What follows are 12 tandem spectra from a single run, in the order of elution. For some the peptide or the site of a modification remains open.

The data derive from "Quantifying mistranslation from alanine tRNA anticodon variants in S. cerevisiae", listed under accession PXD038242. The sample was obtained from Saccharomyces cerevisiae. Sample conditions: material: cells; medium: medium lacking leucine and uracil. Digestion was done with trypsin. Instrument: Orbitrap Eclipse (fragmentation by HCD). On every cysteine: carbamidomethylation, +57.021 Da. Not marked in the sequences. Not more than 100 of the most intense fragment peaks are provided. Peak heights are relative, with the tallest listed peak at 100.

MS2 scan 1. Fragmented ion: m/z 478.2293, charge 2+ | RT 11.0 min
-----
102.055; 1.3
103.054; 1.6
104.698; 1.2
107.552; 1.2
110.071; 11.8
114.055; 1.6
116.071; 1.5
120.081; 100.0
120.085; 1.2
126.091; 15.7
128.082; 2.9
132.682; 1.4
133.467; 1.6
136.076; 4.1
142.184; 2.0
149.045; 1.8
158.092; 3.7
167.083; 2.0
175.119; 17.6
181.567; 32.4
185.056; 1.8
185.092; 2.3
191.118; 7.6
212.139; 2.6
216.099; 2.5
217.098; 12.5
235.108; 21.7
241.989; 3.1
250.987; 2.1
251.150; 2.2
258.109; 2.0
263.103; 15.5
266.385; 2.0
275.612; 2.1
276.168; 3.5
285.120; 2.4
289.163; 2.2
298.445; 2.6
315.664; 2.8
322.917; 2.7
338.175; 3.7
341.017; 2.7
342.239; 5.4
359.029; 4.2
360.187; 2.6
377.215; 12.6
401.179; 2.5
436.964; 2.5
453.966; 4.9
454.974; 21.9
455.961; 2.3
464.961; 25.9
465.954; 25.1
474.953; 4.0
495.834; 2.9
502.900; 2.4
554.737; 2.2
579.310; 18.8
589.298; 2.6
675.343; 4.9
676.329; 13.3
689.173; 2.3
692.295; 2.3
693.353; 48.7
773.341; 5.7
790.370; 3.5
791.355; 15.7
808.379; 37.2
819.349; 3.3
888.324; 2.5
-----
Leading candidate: FDNTTTTR
Match confidence: 0.99
Mods: none; Bond coverage: 6 of 7; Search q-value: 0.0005
Assignments: 120.08 immonium F | 158.09 y1-NH3 | 175.12 y1 | 216.10 internal-NT | 235.11 a2 | 263.10 b2 | 276.17 y2 | 338.18 y6-H2O^2 | 360.19 y3-NH3 | 377.22 y3 | 579.31 y5 | 675.34 y6-H2O | 676.33 y6-NH3 | 693.35 y6 | 790.37 y7-H2O | 791.36 y7-NH3 | 808.38 y7

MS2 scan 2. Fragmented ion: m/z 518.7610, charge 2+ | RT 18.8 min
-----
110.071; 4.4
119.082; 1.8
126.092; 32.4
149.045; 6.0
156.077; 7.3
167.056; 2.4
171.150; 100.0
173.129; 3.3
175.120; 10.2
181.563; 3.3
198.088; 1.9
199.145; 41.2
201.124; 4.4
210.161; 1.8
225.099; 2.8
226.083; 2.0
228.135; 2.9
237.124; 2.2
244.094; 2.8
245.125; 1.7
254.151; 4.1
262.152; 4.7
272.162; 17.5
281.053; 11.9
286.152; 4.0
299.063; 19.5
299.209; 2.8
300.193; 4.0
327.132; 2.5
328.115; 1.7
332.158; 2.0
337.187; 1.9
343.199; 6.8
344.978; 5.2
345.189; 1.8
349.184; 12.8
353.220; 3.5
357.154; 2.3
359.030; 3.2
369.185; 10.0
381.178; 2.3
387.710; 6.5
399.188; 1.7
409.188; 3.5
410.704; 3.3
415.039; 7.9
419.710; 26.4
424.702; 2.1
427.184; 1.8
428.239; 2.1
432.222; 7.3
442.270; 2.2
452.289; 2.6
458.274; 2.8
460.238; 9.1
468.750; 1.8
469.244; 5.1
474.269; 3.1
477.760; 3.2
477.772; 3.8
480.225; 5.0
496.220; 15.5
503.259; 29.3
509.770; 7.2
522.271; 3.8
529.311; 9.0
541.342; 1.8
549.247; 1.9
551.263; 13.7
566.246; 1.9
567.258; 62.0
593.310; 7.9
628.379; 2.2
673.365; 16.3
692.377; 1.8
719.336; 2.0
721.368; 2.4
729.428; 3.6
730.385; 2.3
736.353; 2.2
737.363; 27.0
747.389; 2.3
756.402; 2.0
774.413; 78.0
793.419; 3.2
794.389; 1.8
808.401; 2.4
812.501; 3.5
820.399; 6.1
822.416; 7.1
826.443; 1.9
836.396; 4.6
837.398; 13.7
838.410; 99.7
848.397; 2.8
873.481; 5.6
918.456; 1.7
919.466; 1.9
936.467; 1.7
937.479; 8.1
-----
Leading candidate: QDTVAISM[Oxidation]R
Match confidence: 0.85
Lower-ranked matches: QDTVAIM[Oxidation]SR 0.05
Mods: oxidation on M8; Bond coverage: 6 of 8; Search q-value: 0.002
Assignments for the leading candidate: 175.12 y1 | 226.08 b2-H2O | 244.09 b2 | 327.13 b3-H2O | 328.12 b3-NH3 | 345.19 y3-CH4SO | 409.19 y3 | 427.18 b4-NH3 | 458.27 y4-CH4SO | 522.27 y4 | 529.31 y5-CH4SO | 593.31 y5 | 628.38 y6-CH4SO | 692.38 y6 | 729.43 y7-CH4SO | 793.42 y7

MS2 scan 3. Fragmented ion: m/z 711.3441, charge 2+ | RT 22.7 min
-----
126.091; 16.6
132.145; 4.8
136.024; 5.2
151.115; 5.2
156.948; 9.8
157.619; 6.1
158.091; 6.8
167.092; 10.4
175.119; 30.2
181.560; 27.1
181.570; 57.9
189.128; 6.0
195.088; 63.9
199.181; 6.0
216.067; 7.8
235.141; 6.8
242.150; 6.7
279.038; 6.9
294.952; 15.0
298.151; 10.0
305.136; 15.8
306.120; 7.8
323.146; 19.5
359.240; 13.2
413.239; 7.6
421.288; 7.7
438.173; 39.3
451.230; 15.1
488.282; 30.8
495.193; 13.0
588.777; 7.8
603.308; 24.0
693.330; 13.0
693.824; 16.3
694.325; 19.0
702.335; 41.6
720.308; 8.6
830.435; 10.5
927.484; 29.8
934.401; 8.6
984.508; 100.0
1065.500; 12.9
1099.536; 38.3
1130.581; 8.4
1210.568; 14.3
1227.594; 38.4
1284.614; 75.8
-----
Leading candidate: HGQDGPQVDEIAR
Match confidence: 0.99
Mods: none; Bond coverage: 11 of 12; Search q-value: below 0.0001
Assignments: 158.09 y1-NH3 | 167.09 a2 | 175.12 y1 | 195.09 b2 | 305.14 b3-H2O | 306.12 b3-NH3 | 323.15 b3 | 359.24 y3 | 438.17 b4 | 488.28 y4 | 495.19 b5 | 603.31 y5 | 702.34 parent-H2O^2 | 720.31 b7 | 830.44 y7 | 927.48 y8 | 934.40 b9 | 984.51 y9 | 1099.54 y10 | 1210.57 y11-NH3 | 1227.59 y11 | 1284.61 y12

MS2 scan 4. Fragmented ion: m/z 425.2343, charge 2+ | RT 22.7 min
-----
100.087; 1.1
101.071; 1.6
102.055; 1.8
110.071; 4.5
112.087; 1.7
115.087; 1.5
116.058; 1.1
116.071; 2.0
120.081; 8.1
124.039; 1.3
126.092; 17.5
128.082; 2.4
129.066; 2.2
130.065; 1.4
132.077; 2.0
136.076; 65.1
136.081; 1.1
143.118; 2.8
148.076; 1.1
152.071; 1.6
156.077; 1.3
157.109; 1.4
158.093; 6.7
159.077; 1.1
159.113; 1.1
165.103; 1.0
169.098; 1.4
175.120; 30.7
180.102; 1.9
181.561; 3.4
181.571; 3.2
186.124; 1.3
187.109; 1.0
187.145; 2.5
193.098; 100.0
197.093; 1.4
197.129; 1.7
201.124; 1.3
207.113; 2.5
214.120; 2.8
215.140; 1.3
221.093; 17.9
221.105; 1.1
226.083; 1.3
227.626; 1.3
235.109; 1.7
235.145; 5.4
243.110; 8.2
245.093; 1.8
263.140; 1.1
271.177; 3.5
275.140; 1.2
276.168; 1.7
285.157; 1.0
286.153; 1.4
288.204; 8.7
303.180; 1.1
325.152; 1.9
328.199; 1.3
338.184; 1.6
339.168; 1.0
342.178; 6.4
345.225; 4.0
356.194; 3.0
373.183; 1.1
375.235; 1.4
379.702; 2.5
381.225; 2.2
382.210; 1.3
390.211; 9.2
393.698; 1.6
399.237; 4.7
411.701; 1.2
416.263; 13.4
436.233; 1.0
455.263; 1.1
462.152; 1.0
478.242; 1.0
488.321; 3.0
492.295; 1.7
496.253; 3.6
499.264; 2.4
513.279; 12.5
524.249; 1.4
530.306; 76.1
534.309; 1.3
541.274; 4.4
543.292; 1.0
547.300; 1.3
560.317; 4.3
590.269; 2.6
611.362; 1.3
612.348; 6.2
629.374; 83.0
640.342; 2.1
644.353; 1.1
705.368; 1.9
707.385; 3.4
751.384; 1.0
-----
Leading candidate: GYVNQLR
Match confidence: 0.99
Mods: none; Bond coverage: 5 of 6; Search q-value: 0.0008
Assignments: 101.07 immonium Q | 112.09 immonium R-NH3 | 136.08 immonium Y | 157.11 y1-H2O | 158.09 y1-NH3 | 175.12 y1 | 186.12 internal-VN-CO | 193.10 a2 | 214.12 internal-VN | 221.09 b2 | 235.15 internal-YV-CO | 243.11 internal-NQ | 263.14 internal-YV | 271.18 y2-NH3 | 288.20 y2 | 342.18 internal-VNQ | 356.19 internal-NQL | 399.24 y3-NH3 | 416.26 y3 | 455.26 internal-VNQL | 513.28 y4-NH3 | 530.31 y4 | 612.35 y5-NH3 | 629.37 y5

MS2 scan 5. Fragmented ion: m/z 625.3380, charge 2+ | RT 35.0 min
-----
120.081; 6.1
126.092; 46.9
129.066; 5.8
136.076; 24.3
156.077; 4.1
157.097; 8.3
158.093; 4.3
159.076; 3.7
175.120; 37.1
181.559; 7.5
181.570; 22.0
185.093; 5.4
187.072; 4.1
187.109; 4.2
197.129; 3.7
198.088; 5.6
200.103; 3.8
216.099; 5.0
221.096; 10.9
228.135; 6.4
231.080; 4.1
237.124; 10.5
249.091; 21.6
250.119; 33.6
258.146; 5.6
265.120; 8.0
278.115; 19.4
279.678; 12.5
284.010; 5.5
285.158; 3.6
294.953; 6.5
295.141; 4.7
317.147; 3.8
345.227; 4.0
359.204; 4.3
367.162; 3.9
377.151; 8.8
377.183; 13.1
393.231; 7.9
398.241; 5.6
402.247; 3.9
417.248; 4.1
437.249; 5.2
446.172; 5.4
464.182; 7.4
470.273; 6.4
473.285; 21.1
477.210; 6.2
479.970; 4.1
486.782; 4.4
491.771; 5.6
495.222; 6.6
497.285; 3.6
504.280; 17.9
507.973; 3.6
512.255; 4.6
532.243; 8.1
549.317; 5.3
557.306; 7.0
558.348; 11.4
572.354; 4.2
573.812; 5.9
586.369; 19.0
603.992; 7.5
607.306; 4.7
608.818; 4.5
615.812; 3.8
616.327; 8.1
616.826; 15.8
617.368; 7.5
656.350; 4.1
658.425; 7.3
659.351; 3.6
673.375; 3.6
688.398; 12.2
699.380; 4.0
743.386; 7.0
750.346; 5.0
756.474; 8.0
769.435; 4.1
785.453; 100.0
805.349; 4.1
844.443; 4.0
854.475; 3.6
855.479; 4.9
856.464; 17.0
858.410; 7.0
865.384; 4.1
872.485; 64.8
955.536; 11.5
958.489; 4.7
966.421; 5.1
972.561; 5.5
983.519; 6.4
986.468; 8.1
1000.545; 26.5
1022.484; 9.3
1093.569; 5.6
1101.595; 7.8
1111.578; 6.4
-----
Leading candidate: NYVSIDINRR
Match confidence: 0.98
Mods: none; Bond coverage: 5 of 9; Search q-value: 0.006
Assignments: 136.08 immonium Y | 158.09 y1-NH3 | 175.12 y1 | 250.12 a2 | 278.12 b2 | 377.18 b3 | 437.25 y7^2 | 486.78 y8^2 | 558.35 y4 | 616.33 parent-H2O^2 | 616.83 parent-NH3^2 | 656.35 y5-NH3 | 673.38 y5 | 769.44 y6-NH3 | 855.48 y7-H2O | 856.46 y7-NH3 | 955.54 y8-NH3 | 972.56 y8
Apparently also in the isolation window: M[Oxidation]TQSPALSLER/2 at m/z 624.82, with 249.09 b2 | 377.15 b3 | 417.25 y3 | 464.18 b4 | 504.28 y4 | 688.40 y6 | 785.45 y7 | 872.49 y8 | 1000.55 y9 | 1101.60 y10

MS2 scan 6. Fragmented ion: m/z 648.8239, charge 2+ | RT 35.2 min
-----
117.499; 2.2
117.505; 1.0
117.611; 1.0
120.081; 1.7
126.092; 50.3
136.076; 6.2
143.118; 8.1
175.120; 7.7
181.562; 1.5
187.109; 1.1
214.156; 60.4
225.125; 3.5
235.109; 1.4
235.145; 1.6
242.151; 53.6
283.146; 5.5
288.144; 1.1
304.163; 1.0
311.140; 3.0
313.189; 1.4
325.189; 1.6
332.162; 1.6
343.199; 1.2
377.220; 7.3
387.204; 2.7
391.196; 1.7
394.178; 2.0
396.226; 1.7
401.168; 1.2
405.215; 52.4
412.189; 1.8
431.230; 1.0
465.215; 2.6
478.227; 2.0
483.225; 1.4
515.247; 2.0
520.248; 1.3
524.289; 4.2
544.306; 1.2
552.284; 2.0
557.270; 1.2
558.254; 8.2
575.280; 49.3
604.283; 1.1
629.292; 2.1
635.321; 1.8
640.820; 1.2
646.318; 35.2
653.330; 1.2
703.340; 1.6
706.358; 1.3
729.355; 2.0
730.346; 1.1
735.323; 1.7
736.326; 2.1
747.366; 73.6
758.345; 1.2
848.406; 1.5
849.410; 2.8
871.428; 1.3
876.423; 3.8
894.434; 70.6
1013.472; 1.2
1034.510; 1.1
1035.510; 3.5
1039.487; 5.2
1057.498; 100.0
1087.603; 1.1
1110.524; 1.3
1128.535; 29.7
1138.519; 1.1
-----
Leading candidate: VYSVIMNSNNR
Match confidence: 0.90
Mods: none; Bond coverage: 6 of 10; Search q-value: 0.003
Assignments: 136.08 immonium Y | 175.12 y1 | 235.15 a2 | 332.16 b3-H2O | 431.23 b4-H2O | 604.28 y5 | 735.32 y6 | 848.41 y7 | 876.42 b8-H2O | 894.43 b8 | 1034.51 y9

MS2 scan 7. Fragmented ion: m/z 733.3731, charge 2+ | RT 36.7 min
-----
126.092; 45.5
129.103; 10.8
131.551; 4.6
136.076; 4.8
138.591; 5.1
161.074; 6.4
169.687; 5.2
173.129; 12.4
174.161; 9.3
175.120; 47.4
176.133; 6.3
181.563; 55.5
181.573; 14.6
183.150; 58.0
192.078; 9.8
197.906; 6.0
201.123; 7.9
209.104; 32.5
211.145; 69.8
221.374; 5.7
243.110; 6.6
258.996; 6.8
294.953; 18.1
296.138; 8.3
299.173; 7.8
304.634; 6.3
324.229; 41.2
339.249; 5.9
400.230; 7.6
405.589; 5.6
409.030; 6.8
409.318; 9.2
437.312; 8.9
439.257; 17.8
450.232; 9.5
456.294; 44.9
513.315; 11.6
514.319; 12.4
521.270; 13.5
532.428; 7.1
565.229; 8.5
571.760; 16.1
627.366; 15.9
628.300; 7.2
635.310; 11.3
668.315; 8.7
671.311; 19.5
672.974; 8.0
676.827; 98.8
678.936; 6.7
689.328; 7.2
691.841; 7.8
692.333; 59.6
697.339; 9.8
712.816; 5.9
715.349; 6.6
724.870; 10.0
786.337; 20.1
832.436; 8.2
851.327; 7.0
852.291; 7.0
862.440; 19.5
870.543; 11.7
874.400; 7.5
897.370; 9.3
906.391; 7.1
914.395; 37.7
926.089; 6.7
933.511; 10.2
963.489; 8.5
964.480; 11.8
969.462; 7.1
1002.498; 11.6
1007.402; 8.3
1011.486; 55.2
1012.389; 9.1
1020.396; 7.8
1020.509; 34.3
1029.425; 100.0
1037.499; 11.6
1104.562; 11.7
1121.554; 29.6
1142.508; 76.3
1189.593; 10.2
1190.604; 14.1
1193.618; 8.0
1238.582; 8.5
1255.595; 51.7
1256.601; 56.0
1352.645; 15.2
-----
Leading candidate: IPLIDQDEETHR
Match confidence: 0.99
Mods: none; Bond coverage: 8 of 11; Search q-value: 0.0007
Assignments: 175.12 y1 | 183.15 a2 | 211.15 b2 | 324.23 b3 | 409.32 a4 | 437.31 b4 | 439.26 internal-PLID | 571.76 y9^2 | 628.30 y10^2 | 668.32 y11-NH3^2 | 671.31 y5 | 676.83 y11^2 | 786.34 y6 | 897.37 y7-NH3 | 914.40 y7 | 1012.39 y8-NH3 | 1029.43 y8 | 1142.51 y9 | 1255.60 y10 | 1256.60 y10 M+1 | 1352.65 y11

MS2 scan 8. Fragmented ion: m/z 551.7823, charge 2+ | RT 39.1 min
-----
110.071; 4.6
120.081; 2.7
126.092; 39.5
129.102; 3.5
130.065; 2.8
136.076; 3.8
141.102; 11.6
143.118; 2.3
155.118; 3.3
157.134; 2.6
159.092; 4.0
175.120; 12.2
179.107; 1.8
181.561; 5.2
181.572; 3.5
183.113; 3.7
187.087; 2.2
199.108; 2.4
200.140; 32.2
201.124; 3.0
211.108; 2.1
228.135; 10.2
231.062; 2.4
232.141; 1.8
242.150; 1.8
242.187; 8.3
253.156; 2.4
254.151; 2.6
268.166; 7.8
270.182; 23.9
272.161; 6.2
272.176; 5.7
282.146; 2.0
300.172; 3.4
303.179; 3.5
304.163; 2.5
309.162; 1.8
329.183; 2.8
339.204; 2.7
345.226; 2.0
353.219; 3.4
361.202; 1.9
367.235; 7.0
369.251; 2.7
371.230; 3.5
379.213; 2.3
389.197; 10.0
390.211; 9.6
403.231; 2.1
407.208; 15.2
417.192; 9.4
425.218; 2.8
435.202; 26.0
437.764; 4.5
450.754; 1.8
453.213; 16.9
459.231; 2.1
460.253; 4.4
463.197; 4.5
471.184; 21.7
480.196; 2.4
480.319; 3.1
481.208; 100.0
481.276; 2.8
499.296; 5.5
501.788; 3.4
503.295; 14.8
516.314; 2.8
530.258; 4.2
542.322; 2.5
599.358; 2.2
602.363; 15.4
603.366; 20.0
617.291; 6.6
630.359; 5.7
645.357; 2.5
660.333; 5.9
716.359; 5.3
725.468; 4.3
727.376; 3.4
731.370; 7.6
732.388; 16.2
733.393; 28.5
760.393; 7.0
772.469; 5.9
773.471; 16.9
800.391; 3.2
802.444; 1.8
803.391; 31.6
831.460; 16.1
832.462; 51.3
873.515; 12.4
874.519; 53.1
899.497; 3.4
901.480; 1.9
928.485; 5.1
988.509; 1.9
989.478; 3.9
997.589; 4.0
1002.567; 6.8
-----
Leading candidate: IWSVSPEER
Match confidence: 0.90
Mods: none; Bond coverage: 7 of 8; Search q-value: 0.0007
Assignments: 159.09 immonium W | 175.12 y1 | 272.18 a2 | 300.17 b2 | 304.16 y2 | 530.26 y4 | 617.29 y5 | 716.36 y6 | 803.39 y7 | 989.48 y8

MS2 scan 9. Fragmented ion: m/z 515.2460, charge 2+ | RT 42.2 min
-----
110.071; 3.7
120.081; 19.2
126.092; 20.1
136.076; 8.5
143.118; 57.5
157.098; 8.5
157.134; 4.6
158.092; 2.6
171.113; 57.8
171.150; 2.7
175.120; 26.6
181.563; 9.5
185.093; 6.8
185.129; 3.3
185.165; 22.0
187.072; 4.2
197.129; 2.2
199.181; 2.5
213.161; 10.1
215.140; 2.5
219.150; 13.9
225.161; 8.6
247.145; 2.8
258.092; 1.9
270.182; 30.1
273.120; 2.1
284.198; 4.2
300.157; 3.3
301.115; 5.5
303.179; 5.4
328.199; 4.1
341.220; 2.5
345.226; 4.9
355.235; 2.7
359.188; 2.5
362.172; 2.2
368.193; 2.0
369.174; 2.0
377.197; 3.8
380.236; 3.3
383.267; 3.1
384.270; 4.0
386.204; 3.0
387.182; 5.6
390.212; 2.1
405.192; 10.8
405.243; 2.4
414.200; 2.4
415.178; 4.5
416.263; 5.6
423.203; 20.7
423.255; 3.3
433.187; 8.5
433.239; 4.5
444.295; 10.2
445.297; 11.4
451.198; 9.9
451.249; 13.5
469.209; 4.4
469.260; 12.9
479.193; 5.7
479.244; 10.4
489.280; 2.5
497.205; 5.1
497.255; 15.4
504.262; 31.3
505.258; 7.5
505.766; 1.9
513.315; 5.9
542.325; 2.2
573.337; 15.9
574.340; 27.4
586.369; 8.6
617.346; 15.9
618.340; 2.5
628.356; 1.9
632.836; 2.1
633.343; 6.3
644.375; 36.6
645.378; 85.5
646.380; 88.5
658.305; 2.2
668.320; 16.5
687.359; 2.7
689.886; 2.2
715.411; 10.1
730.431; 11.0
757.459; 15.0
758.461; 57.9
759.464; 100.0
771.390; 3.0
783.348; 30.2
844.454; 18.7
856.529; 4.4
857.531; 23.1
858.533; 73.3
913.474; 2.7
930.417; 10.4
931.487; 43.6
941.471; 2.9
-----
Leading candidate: VFDYGCIR
Match confidence: 0.85
Mods: only the fixed ones; Bond coverage: 5 of 7; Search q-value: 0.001
Assignments: 120.08 immonium F | 136.08 immonium Y | 158.09 y1-NH3 | 175.12 y1 | 219.15 a2 | 247.15 b2 | 362.17 b3 | 505.26 y4 | 668.32 y5 | 783.35 y6 | 930.42 y7

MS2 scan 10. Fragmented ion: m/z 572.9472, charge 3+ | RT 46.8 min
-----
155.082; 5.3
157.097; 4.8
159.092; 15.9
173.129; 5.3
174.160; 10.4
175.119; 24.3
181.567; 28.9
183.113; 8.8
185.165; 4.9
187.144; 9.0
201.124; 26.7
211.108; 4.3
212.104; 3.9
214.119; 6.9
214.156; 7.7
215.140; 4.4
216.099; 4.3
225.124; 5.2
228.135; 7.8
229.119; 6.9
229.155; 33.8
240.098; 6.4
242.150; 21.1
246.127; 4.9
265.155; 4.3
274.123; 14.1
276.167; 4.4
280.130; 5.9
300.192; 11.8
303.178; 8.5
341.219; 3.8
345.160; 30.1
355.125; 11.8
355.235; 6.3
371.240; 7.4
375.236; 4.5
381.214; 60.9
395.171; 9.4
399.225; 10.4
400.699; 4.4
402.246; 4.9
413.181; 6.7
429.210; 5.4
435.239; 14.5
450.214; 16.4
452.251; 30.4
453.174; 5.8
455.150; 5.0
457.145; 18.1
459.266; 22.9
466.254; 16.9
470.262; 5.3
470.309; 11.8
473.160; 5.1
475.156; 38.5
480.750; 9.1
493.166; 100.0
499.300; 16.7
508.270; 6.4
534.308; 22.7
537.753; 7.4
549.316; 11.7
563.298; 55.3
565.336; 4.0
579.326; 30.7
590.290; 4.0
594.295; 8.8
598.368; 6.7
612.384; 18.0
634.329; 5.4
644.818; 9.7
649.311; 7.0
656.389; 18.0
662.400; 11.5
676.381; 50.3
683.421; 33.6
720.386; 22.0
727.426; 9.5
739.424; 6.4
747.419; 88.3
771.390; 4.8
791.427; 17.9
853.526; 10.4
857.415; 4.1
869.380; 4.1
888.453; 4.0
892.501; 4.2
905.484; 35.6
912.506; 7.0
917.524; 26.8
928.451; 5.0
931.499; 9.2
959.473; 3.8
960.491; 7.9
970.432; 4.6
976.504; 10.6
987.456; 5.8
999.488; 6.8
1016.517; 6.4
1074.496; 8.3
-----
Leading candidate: EADLTIDSTHTNPFR
Match confidence: 0.90
Mods: none; Bond coverage: 7 of 14; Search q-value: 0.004
Assignments: 175.12 y1 | 537.75 y9^2 | 594.30 y10^2 | 634.33 y5 | 644.82 y11^2 | 771.39 y6 | 959.47 y8 | 1074.50 y9

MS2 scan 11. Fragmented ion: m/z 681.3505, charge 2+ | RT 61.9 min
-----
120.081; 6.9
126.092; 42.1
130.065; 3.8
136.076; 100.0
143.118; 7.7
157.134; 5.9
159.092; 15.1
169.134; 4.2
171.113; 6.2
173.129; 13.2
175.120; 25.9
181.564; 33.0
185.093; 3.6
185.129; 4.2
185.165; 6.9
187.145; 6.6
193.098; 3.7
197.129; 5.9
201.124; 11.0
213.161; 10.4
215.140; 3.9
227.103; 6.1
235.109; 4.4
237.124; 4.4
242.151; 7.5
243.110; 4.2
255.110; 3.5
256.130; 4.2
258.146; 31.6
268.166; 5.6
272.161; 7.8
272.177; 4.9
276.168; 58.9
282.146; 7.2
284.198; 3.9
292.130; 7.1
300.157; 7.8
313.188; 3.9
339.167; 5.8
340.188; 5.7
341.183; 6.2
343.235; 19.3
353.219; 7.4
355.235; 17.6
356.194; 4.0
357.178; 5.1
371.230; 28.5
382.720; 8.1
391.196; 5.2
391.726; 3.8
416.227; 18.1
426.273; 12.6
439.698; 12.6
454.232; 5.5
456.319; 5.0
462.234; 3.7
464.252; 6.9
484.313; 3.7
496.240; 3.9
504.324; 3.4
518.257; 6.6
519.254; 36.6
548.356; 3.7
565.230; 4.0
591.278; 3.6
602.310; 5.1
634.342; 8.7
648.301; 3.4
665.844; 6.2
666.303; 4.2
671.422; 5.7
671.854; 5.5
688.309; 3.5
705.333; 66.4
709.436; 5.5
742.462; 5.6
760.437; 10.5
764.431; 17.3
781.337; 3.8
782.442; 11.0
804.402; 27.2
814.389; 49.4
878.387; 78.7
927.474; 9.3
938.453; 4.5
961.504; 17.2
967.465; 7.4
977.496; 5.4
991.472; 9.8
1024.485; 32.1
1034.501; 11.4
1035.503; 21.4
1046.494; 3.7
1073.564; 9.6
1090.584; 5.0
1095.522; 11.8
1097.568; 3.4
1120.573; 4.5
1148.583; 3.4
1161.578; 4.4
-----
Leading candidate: SLGLIPDM[Oxidation]IACR
Match confidence: 0.99
Mods: oxidation on M8; Bond coverage: 7 of 11; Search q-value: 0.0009
Assignments: 173.13 a2 | 175.12 y1 | 201.12 b2 | 258.15 b3 | 343.24 a4 | 353.22 b4-H2O | 371.23 b4 | 439.70 y7^2 | 456.32 a5 | 484.31 b5 | 496.24 y8^2 | 602.31 y5-CH4SO | 666.30 y5 | 781.34 y6 | 814.39 y7-CH4SO | 878.39 y7 | 927.47 y8-CH4SO | 991.47 y8 | 1161.58 y10

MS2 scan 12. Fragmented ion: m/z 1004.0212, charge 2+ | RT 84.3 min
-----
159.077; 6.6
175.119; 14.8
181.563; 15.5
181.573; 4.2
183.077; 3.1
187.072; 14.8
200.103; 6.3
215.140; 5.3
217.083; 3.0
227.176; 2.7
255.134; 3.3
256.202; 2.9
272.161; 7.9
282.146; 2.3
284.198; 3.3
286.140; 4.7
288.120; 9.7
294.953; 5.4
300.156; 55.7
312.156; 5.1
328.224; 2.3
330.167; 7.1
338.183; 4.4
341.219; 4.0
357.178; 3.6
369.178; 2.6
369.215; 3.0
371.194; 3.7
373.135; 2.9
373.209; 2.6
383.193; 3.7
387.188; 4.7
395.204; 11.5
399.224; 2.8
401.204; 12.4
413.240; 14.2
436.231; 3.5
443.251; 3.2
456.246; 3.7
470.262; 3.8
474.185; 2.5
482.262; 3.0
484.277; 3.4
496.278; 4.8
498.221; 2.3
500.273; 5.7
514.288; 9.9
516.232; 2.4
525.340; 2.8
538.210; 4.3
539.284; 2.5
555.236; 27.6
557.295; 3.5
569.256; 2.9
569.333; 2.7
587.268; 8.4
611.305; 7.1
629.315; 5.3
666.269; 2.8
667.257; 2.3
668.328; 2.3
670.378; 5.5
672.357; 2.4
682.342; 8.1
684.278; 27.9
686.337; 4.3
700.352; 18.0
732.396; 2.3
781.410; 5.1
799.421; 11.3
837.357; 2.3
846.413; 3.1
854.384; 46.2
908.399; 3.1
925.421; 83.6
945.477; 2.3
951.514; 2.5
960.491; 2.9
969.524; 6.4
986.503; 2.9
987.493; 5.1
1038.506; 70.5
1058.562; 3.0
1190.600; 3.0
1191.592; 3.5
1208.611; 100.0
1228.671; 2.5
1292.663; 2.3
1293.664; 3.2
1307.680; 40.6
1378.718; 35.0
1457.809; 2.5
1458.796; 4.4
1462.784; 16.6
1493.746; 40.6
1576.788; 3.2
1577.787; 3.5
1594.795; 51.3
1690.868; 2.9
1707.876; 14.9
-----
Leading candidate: EGLITDAVK[Acetyl]TAETGYIQR
Match confidence: 0.65
Lower-ranked matches: EGLIDTAVK[Acetyl]TAETGYIQR 0.05
Assignments for the leading candidate: 159.08 a2 | 175.12 y1 | 187.07 b2 | 215.14 internal-IT | 217.08 internal-TD | 227.18 internal-LI | 272.16 a3 | 282.15 b3-H2O | 284.20 internal-GLI | 286.14 internal-DAV | 288.12 internal-TDA | 300.16 b3 | 312.16 internal-ITD-H2O | 328.22 internal-LIT | 330.17 internal-ITD | 341.22 internal-AVK[Acetyl] | 387.19 internal-TDAV | 401.20 internal-ITDA | 413.24 b4 | 443.25 internal-LITD | 456.25 internal-DAVK[Acetyl] | 496.28 b5-H2O | 514.29 b5 | 611.31 b6-H2O | 629.32 b6 | 672.36 a7 | 682.34 b7-H2O | 700.35 b7 | 781.41 b8-H2O | 799.42 b8 | 951.51 b9-H2O | 969.52 b9 | 1190.60 y10-H2O | 1191.59 y10-NH3 | 1208.61 y10 | 1307.68 y11 | 1378.72 y12 | 1493.75 y13 | 1576.79 y14-H2O | 1577.79 y14-NH3 | 1594.80 y14 | 1690.87 y15-NH3 | 1707.88 y15